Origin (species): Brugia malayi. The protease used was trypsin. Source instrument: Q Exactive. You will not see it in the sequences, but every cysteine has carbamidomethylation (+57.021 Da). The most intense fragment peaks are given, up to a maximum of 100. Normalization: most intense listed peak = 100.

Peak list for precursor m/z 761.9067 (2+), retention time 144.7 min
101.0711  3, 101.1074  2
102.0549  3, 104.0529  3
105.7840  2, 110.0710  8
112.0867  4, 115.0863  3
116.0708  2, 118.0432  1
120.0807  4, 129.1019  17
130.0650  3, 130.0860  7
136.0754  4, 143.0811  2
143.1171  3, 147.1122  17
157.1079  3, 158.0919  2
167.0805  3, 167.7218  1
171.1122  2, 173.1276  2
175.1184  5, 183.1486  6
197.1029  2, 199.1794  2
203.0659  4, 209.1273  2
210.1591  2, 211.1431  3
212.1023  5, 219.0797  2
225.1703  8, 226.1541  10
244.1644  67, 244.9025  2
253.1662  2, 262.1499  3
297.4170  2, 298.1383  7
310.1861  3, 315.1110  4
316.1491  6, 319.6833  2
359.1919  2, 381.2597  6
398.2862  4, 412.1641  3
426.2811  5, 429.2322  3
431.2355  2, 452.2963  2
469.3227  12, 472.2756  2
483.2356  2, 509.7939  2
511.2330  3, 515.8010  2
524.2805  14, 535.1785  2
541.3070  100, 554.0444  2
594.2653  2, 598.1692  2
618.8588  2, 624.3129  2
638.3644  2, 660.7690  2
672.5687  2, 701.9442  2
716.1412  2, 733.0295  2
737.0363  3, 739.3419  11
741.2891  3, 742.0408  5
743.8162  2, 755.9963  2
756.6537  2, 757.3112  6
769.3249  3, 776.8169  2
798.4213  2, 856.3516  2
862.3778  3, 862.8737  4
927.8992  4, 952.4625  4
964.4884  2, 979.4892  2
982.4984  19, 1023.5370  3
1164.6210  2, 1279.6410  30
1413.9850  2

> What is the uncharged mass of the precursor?
Evaluating 2 × (m/z − 1.00728) gives 1521.799 Da.

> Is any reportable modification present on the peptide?
No modification to report.

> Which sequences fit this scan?
RLGVDPPCGVLDPK (prob. 0.99)

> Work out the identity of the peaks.
imm K 101.11
imm R-NH3 112.09
y1-H2O 129.10
y1-NH3 130.09
internal-LG-CO 143.12
y1 147.11
internal-LG 171.11
y2-H2O 226.15
y2 244.16
b2-NH3 253.17
b3-NH3 310.19
internal-PCG 315.11
y3 359.19
a4 398.29
internal-PPCG 412.16
b4 426.28
y4 472.28
y9-NH3++ 483.24
internal-PPCGV 511.23
b5-NH3 524.28
b5 541.31
internal-PPCGVL 624.31
b6 638.36
b9 952.46
y9-H2O 964.49
y9 982.50
b11 1164.62
b12 1279.64

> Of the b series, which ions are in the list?
b4, b5, b6, b9, b11 and b12.

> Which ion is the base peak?
The annotation at m/z 541.3070 is b5, which stands for the first 5 residues (RLGVD), charge 1+.

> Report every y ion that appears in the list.
y1, y2, y3, y4 and y9.

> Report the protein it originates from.
Major sperm protein (A0A5S6PMP6), residues 53 to 66 (shared; other genes: 3).